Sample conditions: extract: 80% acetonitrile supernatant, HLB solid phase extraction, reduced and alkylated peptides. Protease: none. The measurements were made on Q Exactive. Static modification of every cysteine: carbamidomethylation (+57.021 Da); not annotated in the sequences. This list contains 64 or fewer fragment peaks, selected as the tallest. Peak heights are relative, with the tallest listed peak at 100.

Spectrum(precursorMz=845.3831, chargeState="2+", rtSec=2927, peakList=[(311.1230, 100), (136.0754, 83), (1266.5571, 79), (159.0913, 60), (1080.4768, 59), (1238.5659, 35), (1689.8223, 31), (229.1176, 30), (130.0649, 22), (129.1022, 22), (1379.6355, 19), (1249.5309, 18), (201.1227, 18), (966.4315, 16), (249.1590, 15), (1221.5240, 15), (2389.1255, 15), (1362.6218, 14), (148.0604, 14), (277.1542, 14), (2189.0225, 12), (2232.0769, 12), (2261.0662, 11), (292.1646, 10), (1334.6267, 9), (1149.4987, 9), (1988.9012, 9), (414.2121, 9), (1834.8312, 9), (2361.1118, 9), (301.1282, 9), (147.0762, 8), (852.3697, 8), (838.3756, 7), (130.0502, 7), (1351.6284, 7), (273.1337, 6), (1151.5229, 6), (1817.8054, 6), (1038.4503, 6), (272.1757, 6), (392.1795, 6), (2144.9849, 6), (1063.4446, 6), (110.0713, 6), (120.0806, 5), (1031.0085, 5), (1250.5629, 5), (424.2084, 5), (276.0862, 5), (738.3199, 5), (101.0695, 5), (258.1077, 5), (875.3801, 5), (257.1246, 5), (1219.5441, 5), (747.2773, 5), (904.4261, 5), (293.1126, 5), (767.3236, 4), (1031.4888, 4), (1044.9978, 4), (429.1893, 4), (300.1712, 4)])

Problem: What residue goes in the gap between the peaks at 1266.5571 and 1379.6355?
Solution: Peak-to-peak difference 113.0784; matches leucine or isoleucine (L/I), residue mass 113.0841.

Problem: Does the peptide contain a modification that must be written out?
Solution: No.

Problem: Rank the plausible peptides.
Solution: VEYKSCAQNWIYE
Probability correct: 99%
Runners-up: none found

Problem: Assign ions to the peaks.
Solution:
* 148.0604 = y1
* 311.1230 = y2
* 424.2084 = y3
* 229.1176 = b2
* 392.1795 = b3
* 838.3756 = b7
* 966.4315 = b8
* 1080.4768 = b9
* 1266.5571 = b10
* 1379.6355 = b11
* 130.0502 = y1-H2O
* 293.1126 = y2-H2O
* 1063.4446 = b9-NH3
* 1249.5309 = b10-NH3
* 1362.6218 = b11-NH3
* 201.1227 = a2
* 1238.5659 = a10
* 249.1590 = int IY-CO
* 272.1757 = int WI-CO
* 273.1337 = int NW-CO
* 277.1542 = int IY
* 292.1646 = int YK
* 300.1712 = int WI
* 301.1282 = int NW
* 414.2121 = int NWI
* 429.1893 = int QNW
* 101.0695 = Q immonium
* 136.0754 = Y immonium
* 159.0913 = W immonium

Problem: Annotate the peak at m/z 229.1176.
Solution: The peak at m/z 229.1176 belongs to b2, i.e. the first 2 residues (VE), charge 1+.

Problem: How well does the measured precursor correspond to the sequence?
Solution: The mass error is +0.7 ppm, as the calculated m/z is 845.3825.